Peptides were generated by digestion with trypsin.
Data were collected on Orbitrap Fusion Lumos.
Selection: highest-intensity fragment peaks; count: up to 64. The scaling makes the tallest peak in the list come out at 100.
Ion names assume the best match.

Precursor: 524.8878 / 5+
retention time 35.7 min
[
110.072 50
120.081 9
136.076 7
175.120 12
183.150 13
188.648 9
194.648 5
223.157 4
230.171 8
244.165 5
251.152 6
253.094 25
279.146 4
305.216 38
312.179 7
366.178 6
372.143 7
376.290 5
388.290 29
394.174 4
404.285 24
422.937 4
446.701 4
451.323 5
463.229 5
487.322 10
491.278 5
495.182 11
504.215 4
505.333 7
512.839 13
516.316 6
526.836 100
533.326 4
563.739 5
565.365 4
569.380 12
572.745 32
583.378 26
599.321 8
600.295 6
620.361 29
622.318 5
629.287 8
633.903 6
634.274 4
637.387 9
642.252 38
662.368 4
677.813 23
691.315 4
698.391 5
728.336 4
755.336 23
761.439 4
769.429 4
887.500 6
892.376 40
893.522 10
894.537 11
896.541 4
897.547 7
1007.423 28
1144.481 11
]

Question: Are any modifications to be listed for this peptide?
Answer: Yes; a TMTpro tag on the N-terminus, a TMTpro tag on K4, carbamidomethylation on C14 and carbamidomethylation on C15.

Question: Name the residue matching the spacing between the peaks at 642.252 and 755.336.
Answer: A difference of 113.084 is observed; it matches leucine or isoleucine (L/I), residue mass 113.084.

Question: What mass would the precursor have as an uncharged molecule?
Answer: Multiplying (m/z − 1.00728) by 5 gives a neutral mass of 2619.403 Da.

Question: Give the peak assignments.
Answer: 175.120: y1 +R | 495.182: y3 +C[Carbamidomethyl]C[Carbamidomethyl] | 642.252: y4 +F | 755.336: y5 +I | 446.701: y6++ +H | 1007.423: y7 +D | 504.215: y7++ | 1144.481: y8 +H | 572.745: y8++ | 629.287: y9++ +I | 677.813: y10++ +P | 728.336: y11++ +T | 404.285: b1 +[TMTpro]-V | 505.333: b2 +T | 620.361: b3 +D | 526.836: b4++ +K[TMTpro] | 583.378: b5++ +L | 633.903: b6++ +T | 563.739: y8-H2O++ | 487.322: b2-H2O | 376.290: a1 | 223.157: int. IH-CO | 251.152: int. IH | 253.094: int. HD | 366.178: int. IHD | 463.229: int. PIHD | 600.295: int. PIHDH | 110.072: imm(H) | 120.081: imm(F) | 305.216: cleaved tag

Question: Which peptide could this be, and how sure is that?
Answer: [TMTpro]-VTDK[TMTpro]LTPIHDHIFC[Carbamidomethyl]C[Carbamidomethyl]R
How sure: almost certain
Competing matches: nothing close